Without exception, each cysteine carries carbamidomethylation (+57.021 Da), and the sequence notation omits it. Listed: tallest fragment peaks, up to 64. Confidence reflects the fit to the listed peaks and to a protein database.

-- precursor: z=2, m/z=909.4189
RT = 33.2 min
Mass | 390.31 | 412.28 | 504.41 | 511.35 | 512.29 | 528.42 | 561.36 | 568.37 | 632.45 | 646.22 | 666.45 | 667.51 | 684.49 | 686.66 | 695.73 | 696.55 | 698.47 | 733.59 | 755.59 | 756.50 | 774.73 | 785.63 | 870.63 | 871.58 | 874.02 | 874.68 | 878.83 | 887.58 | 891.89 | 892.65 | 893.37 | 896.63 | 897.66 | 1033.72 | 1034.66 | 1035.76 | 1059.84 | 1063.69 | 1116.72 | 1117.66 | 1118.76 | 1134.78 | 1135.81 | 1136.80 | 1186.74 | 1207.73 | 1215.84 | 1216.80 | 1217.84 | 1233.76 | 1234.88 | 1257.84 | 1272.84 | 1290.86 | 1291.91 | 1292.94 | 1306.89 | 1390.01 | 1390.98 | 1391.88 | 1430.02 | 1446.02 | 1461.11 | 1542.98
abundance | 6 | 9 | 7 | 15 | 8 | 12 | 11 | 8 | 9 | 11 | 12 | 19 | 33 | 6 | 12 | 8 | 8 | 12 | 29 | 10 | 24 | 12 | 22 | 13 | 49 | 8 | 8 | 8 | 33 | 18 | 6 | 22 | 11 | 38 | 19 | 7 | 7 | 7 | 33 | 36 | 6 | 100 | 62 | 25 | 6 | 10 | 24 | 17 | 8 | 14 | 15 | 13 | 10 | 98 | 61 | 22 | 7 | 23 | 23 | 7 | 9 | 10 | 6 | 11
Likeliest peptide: AEN[Deamidated]TSVVGYYTGANSQR
Assignment confidence: 65%
Next best: none close
Observed mass: 1816.823 Da
Annotation:
y16^2: 874.02
b7-H2O: 684.49
y10: 1116.72
y11: 1215.84
y8: 896.63
y11 isotope: 1216.80
y7: 733.59
y8 isotope: 897.66
y6: 632.45
y9: 1059.84
y3: 390.31
b11: 1186.74

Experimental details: Organisms in this study: Mycoplasmoides genitalium G37 and Mycoplasma mycoides subsp. capri str. GM12. The study tests whether the surface protein hexosylation system, which uses hexoses cleaved from exogenous oligosaccharides, is conserved in minimal-genome mycoplasmas, including the synthetic minimal bacterium JCVI-Syn3A. Membrane-enriched proteins were digested and analysed by LC-MS/MS to find hexosylated peptides and sites. Proteolysis: trypsin. Instrument | LTQ Orbitrap Velos Pro. Expect fragment mass errors of up to 0.5 m/z.